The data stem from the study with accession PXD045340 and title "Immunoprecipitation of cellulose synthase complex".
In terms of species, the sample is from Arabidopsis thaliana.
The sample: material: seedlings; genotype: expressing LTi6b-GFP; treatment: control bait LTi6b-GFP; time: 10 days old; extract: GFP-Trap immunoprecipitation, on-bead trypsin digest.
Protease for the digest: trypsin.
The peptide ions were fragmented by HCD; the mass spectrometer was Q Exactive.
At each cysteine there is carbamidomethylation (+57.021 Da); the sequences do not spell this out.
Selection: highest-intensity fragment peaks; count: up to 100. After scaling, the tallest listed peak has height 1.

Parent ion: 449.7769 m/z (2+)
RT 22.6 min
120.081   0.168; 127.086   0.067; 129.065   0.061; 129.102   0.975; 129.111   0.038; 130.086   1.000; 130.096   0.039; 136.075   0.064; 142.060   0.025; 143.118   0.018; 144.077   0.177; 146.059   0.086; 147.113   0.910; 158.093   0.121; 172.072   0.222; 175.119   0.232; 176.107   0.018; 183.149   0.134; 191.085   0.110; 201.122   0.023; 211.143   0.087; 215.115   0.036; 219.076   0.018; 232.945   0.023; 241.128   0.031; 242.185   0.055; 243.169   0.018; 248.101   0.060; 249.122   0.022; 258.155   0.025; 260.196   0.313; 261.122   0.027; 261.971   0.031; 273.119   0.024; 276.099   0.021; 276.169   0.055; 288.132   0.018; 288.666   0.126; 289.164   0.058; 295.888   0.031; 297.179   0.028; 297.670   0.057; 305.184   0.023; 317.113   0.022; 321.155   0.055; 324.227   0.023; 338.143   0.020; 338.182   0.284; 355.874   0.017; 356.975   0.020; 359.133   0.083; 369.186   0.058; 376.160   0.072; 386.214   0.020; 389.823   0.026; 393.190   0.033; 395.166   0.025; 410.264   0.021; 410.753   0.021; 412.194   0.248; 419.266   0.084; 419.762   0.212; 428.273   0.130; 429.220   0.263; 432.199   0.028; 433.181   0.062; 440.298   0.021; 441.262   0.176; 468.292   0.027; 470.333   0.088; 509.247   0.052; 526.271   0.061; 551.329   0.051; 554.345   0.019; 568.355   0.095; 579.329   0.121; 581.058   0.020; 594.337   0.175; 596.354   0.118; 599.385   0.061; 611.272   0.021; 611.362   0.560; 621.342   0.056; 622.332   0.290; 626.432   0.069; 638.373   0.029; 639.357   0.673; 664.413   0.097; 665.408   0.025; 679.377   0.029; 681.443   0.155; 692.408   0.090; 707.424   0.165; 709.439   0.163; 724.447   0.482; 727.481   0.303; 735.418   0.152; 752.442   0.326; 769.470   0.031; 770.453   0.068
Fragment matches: 147.113 y1 +K | 260.196 y2 +L | 470.333 y4 +PI | 626.432 y5 +R | 727.481 y6 +T | 172.072 b1 +[+43.0058]-Q | 273.119 b2 +T | 429.220 b3 +R | 526.271 b4 +P | 639.357 b5 +I | 752.442 b6 +L | 129.102 y1-H2O | 130.086 y1-NH3 | 242.185 y2-H2O | 243.169 y2-NH3 | 412.194 b3-NH3 | 509.247 b4-NH3 | 621.342 b5-H2O | 622.332 b5-NH3 | 735.418 b6-NH3 | 144.077 a1 | 611.362 a5 | 724.447 a6 | 441.262 prec-NH3 2+ | 183.149 internal PI-CO | 211.143 internal PI | 258.155 internal TR | 324.227 internal PIL | 468.292 internal TRPI
Assignment: [+43.0058]-QTRPILK
Reliability: high
Calculated mass: 897.5396 Da
Precursor mass error: -0.4 ppm
Explained intensity: 63%
Cleavages seen: 6 of 6
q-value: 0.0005
Protein: Keratin, type I cytoskeletal 16 (KRT16, P08779)
Location: 454-460
Organism: Homo sapiens
Neutral mass: 897.539 Da
Stretches of unproven order: none